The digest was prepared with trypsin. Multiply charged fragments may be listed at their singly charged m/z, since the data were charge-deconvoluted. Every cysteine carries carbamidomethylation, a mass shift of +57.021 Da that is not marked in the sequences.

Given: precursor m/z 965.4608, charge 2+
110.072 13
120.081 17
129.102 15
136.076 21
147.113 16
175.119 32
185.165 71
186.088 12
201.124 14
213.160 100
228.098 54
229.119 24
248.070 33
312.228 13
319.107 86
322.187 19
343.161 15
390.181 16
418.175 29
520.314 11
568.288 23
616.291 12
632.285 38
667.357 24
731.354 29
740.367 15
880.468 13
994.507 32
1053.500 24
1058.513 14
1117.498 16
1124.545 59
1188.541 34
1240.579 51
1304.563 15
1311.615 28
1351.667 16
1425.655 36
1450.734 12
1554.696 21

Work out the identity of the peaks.
120.081 (imm(F)), 136.076 (imm(Y)), 175.119 (y(1)), 185.165 (a(2)), 213.160 (b(2)), 312.228 (b(3)), 322.187 (y(2)), 343.161 (internal VEN), 568.288 (y(4)-CH4SO), 632.285 (y(4)), 667.357 (y(5)-CH4SO), 731.354 (y(5)), 880.468 (y(7)-CH4SO), 994.507 (y(8)-CH4SO), 1058.513 (y(8)), 1240.579 (y(10)-CH4SO), 1311.615 (y(11)-CH4SO), 1425.655 (y(12)-CH4SO), 1554.696 (y(13)-CH4SO)

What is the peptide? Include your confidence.
LVVENADMNNVVYM[Oxidation]FR
Confidence: very high, 99%

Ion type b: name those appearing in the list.
b2 and b3.

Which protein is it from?
Adenylyl cyclase-associated protein (LOC118271515, A0A9R0D7G0, Spodoptera frugiperda), residues 622 to 637 (not unique: other genes encoding it, 1).

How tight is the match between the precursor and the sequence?
The theoretical m/z is 965.4635, which gives an error of -2.8 ppm.

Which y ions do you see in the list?
y1, y2, y4, y5 and y8.